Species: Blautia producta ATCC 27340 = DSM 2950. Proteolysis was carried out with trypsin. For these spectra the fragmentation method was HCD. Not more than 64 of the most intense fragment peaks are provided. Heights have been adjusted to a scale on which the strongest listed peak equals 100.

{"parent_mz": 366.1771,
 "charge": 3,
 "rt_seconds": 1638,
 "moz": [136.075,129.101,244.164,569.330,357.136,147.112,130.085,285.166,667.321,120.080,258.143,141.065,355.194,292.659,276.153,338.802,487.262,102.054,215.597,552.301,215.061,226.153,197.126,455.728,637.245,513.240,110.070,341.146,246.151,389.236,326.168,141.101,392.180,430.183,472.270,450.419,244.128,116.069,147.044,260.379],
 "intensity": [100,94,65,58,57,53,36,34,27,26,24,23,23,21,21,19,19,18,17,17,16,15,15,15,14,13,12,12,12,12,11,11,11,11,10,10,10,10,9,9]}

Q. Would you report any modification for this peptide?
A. No, none.

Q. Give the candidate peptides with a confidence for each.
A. ADDKDYLEK (prob. 99%)

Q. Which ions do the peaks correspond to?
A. imm(E) at 102.05, y1-H2O at 129.10, y1-NH3 at 130.09, imm(Y) at 136.08, y1 at 147.11, b4^2 at 215.60, y2-H2O at 258.14, y2 at 276.15, y3 at 389.24, DYL internal at 392.18, b4 at 430.18, y7^2 at 455.73, y8^2 at 513.24, y4 at 552.30, y5 at 667.32

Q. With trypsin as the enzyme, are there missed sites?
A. n = 1; after K4.

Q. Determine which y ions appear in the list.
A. y1, y2, y3, y4, y5, y7 and y8.

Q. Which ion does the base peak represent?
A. The ion at m/z 136.075 is imm(Y), corresponding to the immonium ion of tyrosine.